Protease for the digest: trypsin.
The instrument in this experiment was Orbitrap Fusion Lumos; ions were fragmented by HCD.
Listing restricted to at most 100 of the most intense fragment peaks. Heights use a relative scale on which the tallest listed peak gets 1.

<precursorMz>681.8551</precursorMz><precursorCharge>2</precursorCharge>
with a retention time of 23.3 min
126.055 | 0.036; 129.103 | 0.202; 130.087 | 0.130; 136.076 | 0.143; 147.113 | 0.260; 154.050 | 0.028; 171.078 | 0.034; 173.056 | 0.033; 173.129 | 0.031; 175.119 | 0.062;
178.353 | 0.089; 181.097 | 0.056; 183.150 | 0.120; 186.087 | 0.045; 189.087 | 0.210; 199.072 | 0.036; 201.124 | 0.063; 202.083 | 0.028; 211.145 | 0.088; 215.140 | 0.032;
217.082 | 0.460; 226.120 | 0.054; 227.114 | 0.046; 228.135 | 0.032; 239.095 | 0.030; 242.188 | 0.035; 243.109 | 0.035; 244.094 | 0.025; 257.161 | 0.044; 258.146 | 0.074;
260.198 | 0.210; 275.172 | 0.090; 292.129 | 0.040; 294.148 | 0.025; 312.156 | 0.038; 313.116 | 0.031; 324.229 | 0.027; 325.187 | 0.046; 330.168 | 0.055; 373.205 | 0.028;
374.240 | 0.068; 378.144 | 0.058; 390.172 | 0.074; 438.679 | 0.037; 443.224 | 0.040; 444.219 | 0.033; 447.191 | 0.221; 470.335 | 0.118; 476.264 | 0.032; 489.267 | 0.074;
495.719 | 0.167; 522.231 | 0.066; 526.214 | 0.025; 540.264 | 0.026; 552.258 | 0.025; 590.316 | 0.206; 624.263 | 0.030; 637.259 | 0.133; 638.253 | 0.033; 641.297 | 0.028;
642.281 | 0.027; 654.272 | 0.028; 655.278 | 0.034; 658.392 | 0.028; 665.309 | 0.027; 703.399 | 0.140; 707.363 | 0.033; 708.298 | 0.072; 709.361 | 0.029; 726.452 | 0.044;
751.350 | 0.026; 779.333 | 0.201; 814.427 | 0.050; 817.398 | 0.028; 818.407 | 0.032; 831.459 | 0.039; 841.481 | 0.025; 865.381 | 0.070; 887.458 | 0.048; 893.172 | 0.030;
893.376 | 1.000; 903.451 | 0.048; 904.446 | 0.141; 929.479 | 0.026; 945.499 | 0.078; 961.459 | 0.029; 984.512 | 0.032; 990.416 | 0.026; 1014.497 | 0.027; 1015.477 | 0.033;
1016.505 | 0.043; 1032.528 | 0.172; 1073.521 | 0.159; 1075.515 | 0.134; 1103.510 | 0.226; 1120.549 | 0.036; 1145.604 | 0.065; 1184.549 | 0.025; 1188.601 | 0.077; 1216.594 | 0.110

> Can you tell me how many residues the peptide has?
12 residues long.

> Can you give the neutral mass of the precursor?
1361.696 Da, which is the difference m/z − 1.00728 multiplied by 2.

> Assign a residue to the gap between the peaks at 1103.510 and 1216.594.
Spacing 113.084 -> leucine or isoleucine (L/I), residue mass 113.084.

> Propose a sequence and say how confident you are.
SRYDDAANPLLK
Chance of being right: 0.99

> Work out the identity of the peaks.
129.103 -> y1-H2O, 130.087 -> y1-NH3, 136.076 -> imm(Y), 147.113 -> y1, 183.150 -> int PL-CO, 186.087 -> int AN, 211.145 -> int PL, 227.114 -> b2-NH3, 242.188 -> y2-H2O, 260.198 -> y2, 324.229 -> int PLL, 325.187 -> int NPL, 390.172 -> b7++, 438.679 -> b8-NH3++, 447.191 -> b8++, 470.335 -> y4, 495.719 -> b9++, 522.231 -> b4, 552.258 -> b10++, 637.259 -> b5, 708.298 -> b6, 726.452 -> y7, 779.333 -> b7, 841.481 -> y8, 865.381 -> a8, 893.376 -> b8, 1075.515 -> a10, 1103.510 -> b10, 1188.601 -> a11, 1216.594 -> b11
Likely interfering peptide: SELSNQITDVQK, 2+, precursor 681.35. Ions: 217.082 -> b2, 275.172 -> y2, 330.168 -> b3, 374.240 -> y3, 489.267 -> y4, 590.316 -> y5, 703.399 -> y6, 831.459 -> y7, 945.499 -> y8, 1032.528 -> y9